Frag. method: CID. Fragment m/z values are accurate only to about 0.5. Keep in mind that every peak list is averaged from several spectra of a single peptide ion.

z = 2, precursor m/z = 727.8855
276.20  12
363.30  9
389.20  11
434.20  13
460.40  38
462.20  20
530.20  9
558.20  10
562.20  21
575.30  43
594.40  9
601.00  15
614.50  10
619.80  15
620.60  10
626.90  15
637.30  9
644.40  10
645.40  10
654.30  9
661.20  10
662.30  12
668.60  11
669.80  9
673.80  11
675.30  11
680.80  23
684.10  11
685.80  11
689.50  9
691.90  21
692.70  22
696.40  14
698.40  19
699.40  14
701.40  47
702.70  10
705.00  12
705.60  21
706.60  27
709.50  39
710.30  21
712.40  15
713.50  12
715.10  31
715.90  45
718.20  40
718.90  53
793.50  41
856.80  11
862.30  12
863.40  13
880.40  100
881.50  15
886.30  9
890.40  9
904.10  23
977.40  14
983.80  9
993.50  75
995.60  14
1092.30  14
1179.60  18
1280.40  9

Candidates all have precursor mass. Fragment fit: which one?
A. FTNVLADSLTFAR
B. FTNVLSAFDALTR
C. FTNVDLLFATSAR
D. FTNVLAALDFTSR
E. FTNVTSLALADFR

FTNVLSAFDALTR, listed as B. Matched b and y ions per candidate: 8 for A, 15 for B, 7 for C, 8 for D and 7 for E.

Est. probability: 0.99
Annotated peaks: 880.40 y8; 993.50 y9; 718.90 precursor-H2O^2; 575.30 y5 or b5; 793.50 y7; 460.40 y4; 462.20 b4; 1179.60 b11; 881.50 y8 iso1; 977.40 b9-H2O; 995.60 b9; 434.20 a4; 863.40 b8-NH3 or y8-NH3; 662.30 b6; 276.20 y2; 389.20 y3; 558.20 b5-NH3 or y5-NH3; 645.40 b6-NH3 or y12-H2O^2; 644.40 b6-H2O; 654.30 y12^2